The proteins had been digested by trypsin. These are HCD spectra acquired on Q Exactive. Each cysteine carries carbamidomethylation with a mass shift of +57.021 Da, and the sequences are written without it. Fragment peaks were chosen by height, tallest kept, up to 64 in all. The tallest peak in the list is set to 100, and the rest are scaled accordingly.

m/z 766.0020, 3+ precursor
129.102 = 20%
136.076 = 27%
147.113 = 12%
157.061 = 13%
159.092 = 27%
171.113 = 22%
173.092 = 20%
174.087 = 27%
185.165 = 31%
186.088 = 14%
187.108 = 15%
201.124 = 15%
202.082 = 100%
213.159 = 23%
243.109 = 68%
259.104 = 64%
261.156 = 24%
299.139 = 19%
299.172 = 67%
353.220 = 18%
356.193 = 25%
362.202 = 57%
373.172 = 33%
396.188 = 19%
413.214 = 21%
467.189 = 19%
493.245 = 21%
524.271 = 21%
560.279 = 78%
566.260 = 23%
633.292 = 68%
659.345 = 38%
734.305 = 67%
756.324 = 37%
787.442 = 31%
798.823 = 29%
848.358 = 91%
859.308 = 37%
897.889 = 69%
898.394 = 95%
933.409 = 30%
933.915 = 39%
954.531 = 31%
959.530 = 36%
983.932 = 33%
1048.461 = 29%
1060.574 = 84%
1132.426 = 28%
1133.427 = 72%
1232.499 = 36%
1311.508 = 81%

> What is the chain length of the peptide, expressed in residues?
23 residues.

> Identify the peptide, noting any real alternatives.
NSGATAVVEGVGDHGCEYMTGGK
Match confidence: firm

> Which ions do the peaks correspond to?
202.082: b2+; 898.394: y17++ M+1; 848.358: y16++; 1311.508: y12+; 897.889: y17++; 734.305: y14++; 259.104: b3+; 362.202: y4+; 933.915: y18++ M+1; 756.324: b16++; 983.932: y19++; 933.409: y18++; 798.823: y15++; 136.076: imm. Y; 174.087: a2+; 261.156: y3+; 171.113: int(AV); 493.245: y5+; 173.092: y4-NH3++; 129.102: y1-H2O+; 187.108: y2-NH3+; 147.113: y1+
Probable co-eluting peptide: VSADVTTAGQALVSGR (2+, m/z 766.41): 373.172: b4+; 787.442: y8+; 959.530: y10+; 1060.574: y11+